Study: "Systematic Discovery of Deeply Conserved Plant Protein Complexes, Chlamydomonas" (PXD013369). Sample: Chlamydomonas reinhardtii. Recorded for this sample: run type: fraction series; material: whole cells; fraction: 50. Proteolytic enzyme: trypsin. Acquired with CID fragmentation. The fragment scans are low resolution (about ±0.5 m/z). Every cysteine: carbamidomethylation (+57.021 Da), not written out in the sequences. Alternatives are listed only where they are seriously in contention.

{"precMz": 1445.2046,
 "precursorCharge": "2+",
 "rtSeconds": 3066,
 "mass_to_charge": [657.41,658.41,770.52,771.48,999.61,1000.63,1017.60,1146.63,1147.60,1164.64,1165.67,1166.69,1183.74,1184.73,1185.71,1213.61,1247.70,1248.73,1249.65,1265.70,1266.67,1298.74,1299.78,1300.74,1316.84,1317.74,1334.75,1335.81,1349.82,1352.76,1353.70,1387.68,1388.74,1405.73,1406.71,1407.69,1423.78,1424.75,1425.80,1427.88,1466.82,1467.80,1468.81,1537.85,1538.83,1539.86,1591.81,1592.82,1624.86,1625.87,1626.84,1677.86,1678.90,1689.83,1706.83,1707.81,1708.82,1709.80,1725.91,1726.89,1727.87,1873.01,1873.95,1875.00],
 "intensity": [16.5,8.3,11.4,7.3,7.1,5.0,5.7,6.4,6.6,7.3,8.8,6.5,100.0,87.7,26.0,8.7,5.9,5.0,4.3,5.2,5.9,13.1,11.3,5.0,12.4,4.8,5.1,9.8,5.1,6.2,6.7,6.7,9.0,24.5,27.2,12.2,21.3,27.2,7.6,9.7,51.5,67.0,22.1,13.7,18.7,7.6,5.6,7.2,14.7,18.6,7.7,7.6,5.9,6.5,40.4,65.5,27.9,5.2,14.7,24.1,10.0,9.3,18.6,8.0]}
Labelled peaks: 657.41 y6 | 770.52 y7 | 1183.74 y11 | 1298.74 y12 | 1466.82 y14 | 1537.85 y15 | 1624.86 y16 | 1725.91 y17 | 1873.01 y18 | 1017.60 b14 | 1164.64 b15 | 1265.70 b16 | 1423.78 b18 | 1591.81 b20 | 1706.83 b21 | 1165.67 y11-H2O | 1146.63 b15-H2O | 1147.60 b15-NH3 | 1247.70 b16-H2O | 1334.75 b17-H2O | 1405.73 b18-H2O | 1689.83 b21-NH3 | 771.48 y7 13C | 1184.73 y11 13C | 1248.73 b16-H2O 13C | 1299.78 y12 13C
ID: YGGGAAAAGGGGGLFTSAPADPSNDLPTQLAK
Est. probability: 0.90
Also possible: nothing close
Modified residues: none; Precursor mass error: +0.2 ppm; Share of listed intensity explained: 48%; Backbone bonds with an ion: 9 of 31; Source protein: Ubiquitin carboxyl-terminal hydrolase (CHLRE_02g080350v5, A0A2K3E0J5); Location: 352-383; Protein's organism: Chlamydomonas reinhardtii; Residues the ladder does not order: Y1-L14, P19-A20, P22-D25, P27-K32